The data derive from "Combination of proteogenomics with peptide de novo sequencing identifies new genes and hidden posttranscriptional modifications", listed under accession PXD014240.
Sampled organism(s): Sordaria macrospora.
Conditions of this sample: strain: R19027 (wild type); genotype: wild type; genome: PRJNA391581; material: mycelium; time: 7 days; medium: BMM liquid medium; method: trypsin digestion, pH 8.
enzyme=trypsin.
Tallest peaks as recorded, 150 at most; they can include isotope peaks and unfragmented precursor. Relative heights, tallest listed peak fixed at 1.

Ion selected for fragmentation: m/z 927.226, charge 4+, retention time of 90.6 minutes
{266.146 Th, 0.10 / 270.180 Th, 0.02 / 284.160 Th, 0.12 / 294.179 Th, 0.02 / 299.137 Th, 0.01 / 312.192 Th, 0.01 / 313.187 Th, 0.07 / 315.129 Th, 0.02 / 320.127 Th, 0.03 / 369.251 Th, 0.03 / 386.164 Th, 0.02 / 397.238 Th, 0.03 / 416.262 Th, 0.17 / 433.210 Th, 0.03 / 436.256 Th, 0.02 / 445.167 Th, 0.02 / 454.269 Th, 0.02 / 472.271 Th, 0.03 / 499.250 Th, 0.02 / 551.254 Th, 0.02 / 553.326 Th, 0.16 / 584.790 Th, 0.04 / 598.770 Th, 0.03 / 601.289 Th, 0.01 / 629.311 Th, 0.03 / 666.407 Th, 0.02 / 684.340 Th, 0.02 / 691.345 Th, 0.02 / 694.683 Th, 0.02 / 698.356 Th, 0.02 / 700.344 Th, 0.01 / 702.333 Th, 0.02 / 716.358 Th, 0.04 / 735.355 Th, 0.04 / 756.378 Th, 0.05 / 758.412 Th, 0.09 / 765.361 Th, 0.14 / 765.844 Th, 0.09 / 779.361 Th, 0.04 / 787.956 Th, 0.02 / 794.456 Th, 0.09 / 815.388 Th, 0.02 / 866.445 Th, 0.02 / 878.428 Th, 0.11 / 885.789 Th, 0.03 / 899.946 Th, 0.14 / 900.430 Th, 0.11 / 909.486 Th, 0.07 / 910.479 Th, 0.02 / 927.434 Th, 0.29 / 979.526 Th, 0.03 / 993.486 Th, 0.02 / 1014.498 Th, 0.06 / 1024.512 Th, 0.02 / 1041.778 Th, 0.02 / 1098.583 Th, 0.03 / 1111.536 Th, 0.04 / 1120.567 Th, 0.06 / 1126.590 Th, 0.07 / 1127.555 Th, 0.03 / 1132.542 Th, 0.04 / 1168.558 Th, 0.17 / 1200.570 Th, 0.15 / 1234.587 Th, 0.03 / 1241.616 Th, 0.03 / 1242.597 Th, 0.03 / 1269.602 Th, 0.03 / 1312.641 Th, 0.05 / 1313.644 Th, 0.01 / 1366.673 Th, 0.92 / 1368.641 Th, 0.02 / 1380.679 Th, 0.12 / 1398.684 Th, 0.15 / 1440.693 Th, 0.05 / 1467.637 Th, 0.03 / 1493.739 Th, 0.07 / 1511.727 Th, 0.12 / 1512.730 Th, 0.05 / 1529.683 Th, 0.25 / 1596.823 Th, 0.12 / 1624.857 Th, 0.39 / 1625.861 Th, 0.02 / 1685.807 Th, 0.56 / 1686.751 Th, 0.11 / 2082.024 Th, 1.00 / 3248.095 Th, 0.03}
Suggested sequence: IAQADFPDRWPTLLPSVLGVM[Dioxidation]PTGSDDQLHGALR
How sure: highly likely, 90%
Other contenders: n/a
Modifications: dioxidation on M21; Explained intensity: 72%; Bonds covered: 20 of 33; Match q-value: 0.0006; Source protein: Importin N-terminal domain-containing protein (SMACR_04697, A0A8S8ZN91); Residues: 120-153; Order not shown by the fragments: I1-Q3, A4-D5, F6-R9, P11-T12, P15-V17, G19-V20, G31-R34
Assigned peaks: 2082.024 [y20+]; 1366.673 [y13+]; 1685.807 [y16+]; 1624.857 [b14+]; 1529.683 [y14+]; 416.262 [y4+]; 1168.558 [y11+]; 553.326 [y5+]; 1398.684 [b12+]; 1200.570 [b10+]; 765.361 [y14++]; 899.946 [y17++]; 284.160 [internal PSV]; 1511.727 [b28-H2O++]; 1380.679 [b12-H2O+]; 794.456 [y7+]; 313.187 [b3+]; 1493.739 [b13-H2O+]; 909.486 [y8+]; 1014.498 [b9+]; 756.378 [b13++]; 1111.536 [y10+]; 584.790 [y11++]; 1269.602 [y12+]; 433.210 [internal LGVM[Dioxidation]]; 320.127 [internal GVM[Dioxidation]]; 369.251 [internal VLGV]; 1024.512 [y9+]; 694.683 [y20+++]; 315.129 [internal QAD]; 666.407 [y6+]; 499.250 [b5+]; 386.164 [internal AQAD]; 454.269 [internal PSVLG]; 294.179 [internal PTL-H2O]; 1625.861 [b14+ 13C]; 270.180 [internal VLG]; 312.192 [internal PTL]